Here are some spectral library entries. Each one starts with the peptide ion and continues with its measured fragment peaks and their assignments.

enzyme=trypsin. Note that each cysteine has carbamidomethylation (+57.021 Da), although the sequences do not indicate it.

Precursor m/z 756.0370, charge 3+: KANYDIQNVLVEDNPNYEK
120.0807/0.42
129.1021/0.40 (y(1)-H2O)
130.0860/0.12 (y(1)-NH3)
136.0754/0.53 (Y immonium)
147.1125/0.15 (y(1))
175.1190/0.11
185.1646/0.26
187.1078/0.10
201.1227/0.08 (int DI-CO)
207.1124/0.16
214.1182/0.14 (int NV)
214.4883/0.83
214.5011/0.28
215.1021/0.09
226.0815/0.11
229.1178/0.12 (int DI)
235.1068/0.13
242.1490/0.09 (int IQ)
243.1081/0.10 (int QN)
269.8218/0.09
298.1409/0.09
350.1346/0.79
353.1805/0.09 (b(6)(2+))
417.2112/0.14 (b(7)(2+))
421.2072/0.09 (y(3)-H2O)
474.2326/0.16 (b(8)(2+))
523.7675/0.16 (b(9)(2+))
592.2704/0.28 (b(5))
620.3510/0.16
628.3329/0.11
650.3154/0.57 (y(5))
656.3271/0.16
705.3591/0.51 (b(6))
724.3392/0.11
748.4196/0.16
764.3555/0.44 (y(6))
832.4300/1.00
833.4162/0.65 (b(7))
879.3792/0.39 (y(7))
930.4292/0.13 (b(8)-NH3)
933.4731/0.46
947.4565/0.69 (b(8))
1008.4235/0.73 (y(8))
1044.5072/0.12
1046.5264/0.53 (b(9))
1062.5216/0.56
1107.4923/0.93 (y(9))
1159.6041/0.12 (b(10))
1161.5918/0.13
1220.5771/0.45 (y(10))
1365.9186/0.12
Probability correct: 99%

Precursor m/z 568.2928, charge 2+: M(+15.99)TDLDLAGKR
110.0712/0.16
129.0658/0.11 (int AG)
129.1020/0.48
136.0753/0.10
157.0965/0.16
163.0498/0.11
175.1186/0.74 (y(1))
185.0915/0.14 (b(2)-CH4SO)
198.1008/0.09
199.0710/0.09
216.2453/0.20
216.2602/0.52
216.2707/0.14
216.2800/0.14
221.0952/0.17 (a(2))
249.0898/0.40 (b(2))
360.2342/0.49 (y(3))
364.1159/0.37 (b(3))
431.2703/0.64 (y(4))
439.1898/0.12
485.7682/0.10 (y(9)-H2O(2+))
499.7645/0.11
527.2859/0.10
536.2906/0.13 (precursor-CH4SO(2+))
544.3547/0.91 (y(5))
559.2851/0.13 (precursor-H2O(2+))
659.3815/1.00 (y(6))
772.4678/0.74 (y(7))
883.4779/0.10
884.4819/0.14
887.4922/0.99 (y(8))
988.5389/0.48 (y(9))
998.5187/0.15
Probability correct: 90%
Runners-up: M(+15.99)TDIDLAGKR - 10%

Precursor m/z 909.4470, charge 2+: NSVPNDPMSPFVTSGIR
120.0809/0.06 (F immonium)
129.1022/0.06
136.0756/0.03
167.0813/0.03
174.0872/0.06 (a(2))
175.1186/0.07 (y(1))
184.0715/0.07 (b(2)-H2O)
184.1078/0.03 (int PN-CO)
202.0820/0.22 (b(2))
205.0969/0.09
212.1030/0.20 (int PN)
228.1337/0.05
230.0766/0.02 (int ND)
249.1230/0.02
259.1443/0.03
265.1295/0.02
266.1131/0.02
277.1178/0.02
283.1396/0.22 (b(3)-H2O)
284.1230/0.06 (b(3)-NH3)
297.1554/0.02
301.1500/0.28 (b(3))
303.3243/0.05
304.1654/0.13
310.1019/0.02
316.1311/0.02 (int PMS)
327.1294/0.58 (int PND)
327.2019/0.02
347.2072/0.02
375.2019/0.16
407.1560/0.03
408.2229/0.05
424.1807/0.03 (int PNDP)
426.1976/0.02 (int VPND)
432.2555/0.02 (y(4))
446.2752/0.07
533.3032/0.15 (y(5))
537.2650/0.03
555.2223/0.05 (int PNDPM)
596.3107/0.07 (y(11)(2+))
596.8147/0.08 (y(11)(2+) iso1)
632.3703/0.05 (y(6))
642.2558/0.09 (int PNDPMS)
653.8248/0.02 (y(12)(2+))
706.3662/0.02
750.8616/0.05 (y(14)-NH3(2+))
759.3733/0.33 (y(14)(2+))
876.4926/0.55 (y(8))
963.5234/0.24 (y(9))
1067.4579/0.07
1068.4624/0.11
1094.5609/0.08 (y(10))
1096.5619/0.02
1191.6179/1.00 (y(11))
1196.5055/0.03
1197.5048/0.06
1306.6454/0.15 (y(12))
1343.5736/0.10
1344.5719/0.19
1376.7194/0.09
1420.6836/0.06 (y(13))
1443.6453/0.06
1500.7046/0.03 (y(14)-NH3)
1517.7385/0.50 (y(14))
Probability correct: 99%

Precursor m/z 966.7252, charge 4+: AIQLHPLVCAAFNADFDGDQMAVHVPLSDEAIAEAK
110.0715/0.11 (H immonium)
120.0807/0.70 (F immonium)
129.1020/0.13 (y(1)-H2O)
136.0754/0.14
143.1176/0.13 (int AV-CO)
147.1124/0.14 (y(1))
157.1332/0.16 (a(2))
171.1124/0.16 (int AV)
175.1185/0.12
185.1280/0.13 (b(2))
186.0869/0.14 (int NA)
210.0248/0.14
218.1492/0.13 (y(2))
230.0760/0.08
262.1176/0.16 (int FN)
286.1395/0.12
290.1454/0.15
303.1115/0.13 (int CAA)
313.1861/0.15 (b(3))
355.1612/0.16
373.1697/0.18
418.2281/0.22 (y(4))
431.1547/0.08
506.7983/0.15
516.7850/0.17 (b(9)(2+))
552.3035/0.32 (b(10)(2+))
563.3290/0.23 (b(5))
587.8227/0.18 (b(11)(2+))
753.8953/0.22 (b(14)(2+))
756.2948/0.15
813.3439/0.14
869.3813/0.17
872.5331/0.32 (b(8))
936.4187/0.24
941.5580/0.11
990.9789/0.24 (y(19)(2+))
1035.4813/0.25
1048.5005/0.25 (y(20)(2+))
1093.5018/0.12
1100.4984/0.15
1103.6074/0.26 (b(10))
1122.0312/0.47 (y(21)(2+))
1125.0332/0.16
1125.5402/0.25
1128.5295/0.18
1143.5907/1.00 (y(11))
1144.0331/0.18
1157.0348/0.50
1174.6440/0.69 (b(11))
1178.5482/0.18
1179.0515/0.41
1179.5482/0.69 (y(22)(2+))
1205.5933/0.26
1206.5765/0.44
1215.0592/0.20 (y(23)(2+))
1235.5911/0.13
1242.6511/0.20 (y(12))
1264.0709/0.13
1272.0879/0.26 (y(24)(2+))
1301.5637/0.15
1306.6322/0.14
1321.6979/0.14 (b(12))
1346.1216/0.15
1379.7122/0.27 (y(13))
Probability correct: 99%